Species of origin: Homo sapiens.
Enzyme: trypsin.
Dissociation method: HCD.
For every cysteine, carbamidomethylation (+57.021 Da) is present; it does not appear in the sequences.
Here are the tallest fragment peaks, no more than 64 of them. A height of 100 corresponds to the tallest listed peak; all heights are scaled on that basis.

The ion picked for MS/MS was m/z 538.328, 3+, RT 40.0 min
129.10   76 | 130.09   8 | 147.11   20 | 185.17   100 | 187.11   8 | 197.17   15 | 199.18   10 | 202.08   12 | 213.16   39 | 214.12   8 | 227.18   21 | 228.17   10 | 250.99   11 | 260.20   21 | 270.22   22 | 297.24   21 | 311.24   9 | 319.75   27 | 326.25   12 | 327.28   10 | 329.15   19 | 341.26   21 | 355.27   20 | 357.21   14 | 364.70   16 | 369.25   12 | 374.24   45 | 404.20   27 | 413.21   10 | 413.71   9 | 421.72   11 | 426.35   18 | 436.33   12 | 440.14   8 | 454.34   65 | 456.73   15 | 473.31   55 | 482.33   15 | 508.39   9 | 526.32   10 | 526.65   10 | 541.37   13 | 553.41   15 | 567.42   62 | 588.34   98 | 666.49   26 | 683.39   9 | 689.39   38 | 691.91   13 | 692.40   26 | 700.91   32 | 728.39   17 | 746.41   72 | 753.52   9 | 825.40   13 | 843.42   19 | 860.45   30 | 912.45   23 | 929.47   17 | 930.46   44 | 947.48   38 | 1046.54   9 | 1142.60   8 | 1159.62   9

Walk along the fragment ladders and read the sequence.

Precursor m/z = 538.328, charge = 3+, neutral mass = 1611.962 Da.

y series, read from the C-terminus, beginning at water plus a proton (19.018):
y1 147.11: +128.09 = K
y2 260.20: +113.09 = L/I
y3 374.24: +114.04 = N
y4 473.31: +99.07 = V
y5 588.34: +115.03 = D
y6 689.39: +101.05 = T
y7 746.41: +57.02 = G
y8 860.45: +114.04 = N
y9 947.48: +87.03 = S
y10 1046.54: +99.06 = V
Mass difference, last y ion to MH+: 566.43 = residues not identified by this step

With a proton (1.007) as the starting point, the b ladder from the N-terminus reads:
b2 213.16: +212.15 = possibly L/I + V (order not shown)
b3 341.26: +128.10 = K
b4 454.34: +113.08 = L/I
b5 567.42: +113.08 = L/I
b6 666.49: +99.07 = V
b7 753.52: +87.03 = S

So far the sequence reads [212.15 Da]KLLVSNGTDVNLK, with masses in place of the unread parts. Any L could be I.

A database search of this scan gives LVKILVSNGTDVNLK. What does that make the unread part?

LV weighs 212.152, for the gap of 212.15.
Whole peptide: calculated 1611.956 Da, measured 1611.962.

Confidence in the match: very high
Peaks accounted for:
y1+ 147.11
y2+ 260.20
y3+ 374.24
y4+ 473.31
y5+ 588.34
y6+ 689.39
y7+ 746.41
y8+ 860.45
y9+ 947.48
y10+ 1046.54
y13++ 700.91
b2+ 213.16
b3+ 341.26
b4+ 454.34
b5+ 567.42
b6+ 666.49
b7+ 753.52
y1-H2O+ 129.10
y1-NH3+ 130.09
y3-NH3+ 357.21
y7-H2O+ 728.39
y7-H2O++ 364.70
y8-NH3+ 843.42
y8-H2O++ 421.72
y9-H2O+ 929.47
y9-NH3+ 930.46
y11-NH3+ 1142.60
y13-H2O++ 691.91
y13-NH3++ 692.40
b4-H2O+ 436.33
a2+ 185.17
a4+ 426.35
int VS 187.11
int IL-CO 199.18
int SN 202.08
int VN 214.12
int IL 227.18
int VK 228.17
int ILV 326.25
int DVN 329.15
int KIL 355.27